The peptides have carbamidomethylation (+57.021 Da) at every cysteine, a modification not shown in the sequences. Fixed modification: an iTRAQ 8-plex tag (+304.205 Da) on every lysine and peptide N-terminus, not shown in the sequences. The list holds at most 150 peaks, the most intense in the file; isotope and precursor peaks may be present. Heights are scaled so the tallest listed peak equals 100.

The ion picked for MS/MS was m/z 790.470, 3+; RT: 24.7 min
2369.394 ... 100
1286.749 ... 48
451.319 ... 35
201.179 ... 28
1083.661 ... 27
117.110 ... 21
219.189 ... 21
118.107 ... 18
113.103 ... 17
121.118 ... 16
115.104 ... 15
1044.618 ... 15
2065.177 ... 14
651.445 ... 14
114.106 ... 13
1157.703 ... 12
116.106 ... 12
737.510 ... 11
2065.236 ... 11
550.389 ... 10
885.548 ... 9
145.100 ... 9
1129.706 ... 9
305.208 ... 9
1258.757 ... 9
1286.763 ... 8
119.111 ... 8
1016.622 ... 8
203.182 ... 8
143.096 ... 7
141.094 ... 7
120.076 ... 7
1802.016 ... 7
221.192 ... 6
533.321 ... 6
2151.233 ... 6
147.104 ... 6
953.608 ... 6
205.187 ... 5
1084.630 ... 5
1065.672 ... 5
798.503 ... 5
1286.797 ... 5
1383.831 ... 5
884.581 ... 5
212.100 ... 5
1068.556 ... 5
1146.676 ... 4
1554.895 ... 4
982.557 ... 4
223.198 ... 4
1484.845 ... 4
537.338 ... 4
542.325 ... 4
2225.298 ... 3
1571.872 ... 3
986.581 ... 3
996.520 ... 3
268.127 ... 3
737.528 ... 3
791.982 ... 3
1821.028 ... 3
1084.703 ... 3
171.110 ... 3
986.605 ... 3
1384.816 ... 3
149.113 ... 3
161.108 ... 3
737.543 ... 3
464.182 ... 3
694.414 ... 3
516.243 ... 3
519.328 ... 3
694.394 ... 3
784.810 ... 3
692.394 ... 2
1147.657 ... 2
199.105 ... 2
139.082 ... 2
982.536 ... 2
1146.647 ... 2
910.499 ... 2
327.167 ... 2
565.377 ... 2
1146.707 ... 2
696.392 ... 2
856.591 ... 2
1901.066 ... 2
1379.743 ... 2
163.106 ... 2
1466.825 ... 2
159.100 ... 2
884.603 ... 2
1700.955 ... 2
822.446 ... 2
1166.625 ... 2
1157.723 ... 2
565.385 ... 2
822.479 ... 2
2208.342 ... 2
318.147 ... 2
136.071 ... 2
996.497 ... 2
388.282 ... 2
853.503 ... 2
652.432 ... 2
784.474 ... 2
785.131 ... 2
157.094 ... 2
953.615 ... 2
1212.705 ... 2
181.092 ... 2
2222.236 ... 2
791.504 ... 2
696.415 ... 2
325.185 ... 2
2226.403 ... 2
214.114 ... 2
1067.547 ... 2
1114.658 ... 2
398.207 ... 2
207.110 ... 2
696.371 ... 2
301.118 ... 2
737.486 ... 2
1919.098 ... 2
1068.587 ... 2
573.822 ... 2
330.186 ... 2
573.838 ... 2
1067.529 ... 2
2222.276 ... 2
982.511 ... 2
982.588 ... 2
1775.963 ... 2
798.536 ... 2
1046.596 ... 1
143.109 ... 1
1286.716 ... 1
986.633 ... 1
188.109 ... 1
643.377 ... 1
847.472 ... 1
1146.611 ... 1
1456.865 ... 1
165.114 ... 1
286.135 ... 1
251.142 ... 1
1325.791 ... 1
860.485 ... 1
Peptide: KFCLEPTSFTVK
Est. probability: 0.99
Chemical formula: C88[13C]21H177N24[15N]3O28S | Monoisotopic mass: 2368.3593 Da | Intensity explained: 41% | Order taken from the database: none
Identified fragments:
1286.749 → b5
451.319 → y1
117.110 → reporter
118.107 → reporter
113.103 → reporter
121.118 → reporter
115.104 → reporter
1044.618 → b3
651.445 → y3
114.106 → reporter
1157.703 → b4
116.106 → reporter
737.510 → b1
550.389 → y2
885.548 → y5
1129.706 → a4
119.111 → reporter
1016.622 → a3
1802.016 → b10-H2O
533.321 → y7-H2O^2+
798.503 → y4
884.581 → b2
1484.845 → b7
542.325 → y7^2+
1571.872 → b8
986.581 → y6
784.810 → precursor-H2O^3+ M+1
692.394 → b6^2+
910.499 → b10^2+
856.591 → a2
1901.066 → b11-H2O
1466.825 → b7-H2O
1700.955 → b9-H2O
784.474 → precursor-H2O^3+
1212.705 → y8
1919.098 → b11
1325.791 → y9

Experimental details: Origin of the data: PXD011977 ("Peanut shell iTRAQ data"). Sampled organism(s): Arachis hypogaea. Conditions of this sample: run type: fraction series; material: shell; extract: high-pH reversed-phase peptide fraction; itraq channels: mixed treatment conditions. Enzymatic digestion was performed using trypsin. What were the spectra measured on? TripleTOF 5600.